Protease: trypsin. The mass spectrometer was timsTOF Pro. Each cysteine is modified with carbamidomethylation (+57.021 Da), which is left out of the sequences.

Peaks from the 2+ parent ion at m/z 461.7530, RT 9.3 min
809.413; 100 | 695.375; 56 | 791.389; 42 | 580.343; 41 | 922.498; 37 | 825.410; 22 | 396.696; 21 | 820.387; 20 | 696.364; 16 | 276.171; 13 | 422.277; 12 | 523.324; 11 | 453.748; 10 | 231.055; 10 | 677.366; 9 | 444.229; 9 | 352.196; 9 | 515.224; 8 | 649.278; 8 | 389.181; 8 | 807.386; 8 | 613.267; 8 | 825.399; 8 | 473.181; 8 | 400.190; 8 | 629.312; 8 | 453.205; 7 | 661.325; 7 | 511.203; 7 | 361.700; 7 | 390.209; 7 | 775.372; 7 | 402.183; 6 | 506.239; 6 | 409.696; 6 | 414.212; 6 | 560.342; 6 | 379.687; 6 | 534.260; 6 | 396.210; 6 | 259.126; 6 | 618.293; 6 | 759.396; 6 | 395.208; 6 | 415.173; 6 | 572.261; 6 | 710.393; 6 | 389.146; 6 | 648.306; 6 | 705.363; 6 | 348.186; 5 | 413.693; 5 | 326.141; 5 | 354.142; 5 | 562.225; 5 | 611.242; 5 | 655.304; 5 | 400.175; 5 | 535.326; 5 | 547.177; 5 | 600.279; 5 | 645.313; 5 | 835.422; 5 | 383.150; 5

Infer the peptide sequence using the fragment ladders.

Charge 2+ and m/z 461.7530 put the neutral mass of the precursor at 921.491 Da.

y ions read from the C-terminal end; the starting point is water plus a proton (19.018):
y ion 422.277: +403.259 = a gap, not read here
y ion 523.324: +101.047 = T
y ion 580.343: +57.019 = G
y ion 695.375: +115.032 = D
y ion 809.413: +114.038 = N
From the last y ion to the whole peptide (MH+): 113.09 = L/I

Stepping through the b ions from the N-terminus, beginning from a proton (1.007):
b ion 400.190: +399.183 = a gap, not read here
b ion 648.306: +248.116 = perhaps F + T (order unknown)
What is left from the last b ion to MH+ less water: 256.18 = tentatively K + K

b 648.306 plus y 422.277 differs from the neutral mass plus two protons by 147.08 = F

Result: LNDGTF[256.18 Da], incomplete where a mass is shown. L stands for leucine or isoleucine, which have the same mass.

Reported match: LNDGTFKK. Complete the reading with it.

The gap of 256.18 is KK, calculated 256.190.
Calculated mass 921.492 Da; observed 921.491 Da.

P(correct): 99%
Labelled peaks: [(422.277, "y3"), (523.324, "y4"), (580.343, "y5"), (695.375, "y6"), (348.186, "y6^2"), (809.413, "y7"), (400.190, "b4"), (648.306, "b6"), (677.366, "y6-H2O"), (791.389, "y7-H2O"), (396.210, "y7-H2O^2"), (396.696, "y7-NH3^2"), (326.141, "b3-NH3"), (383.150, "b4-NH3"), (922.498, "precursor"), (276.171, "internal FK")]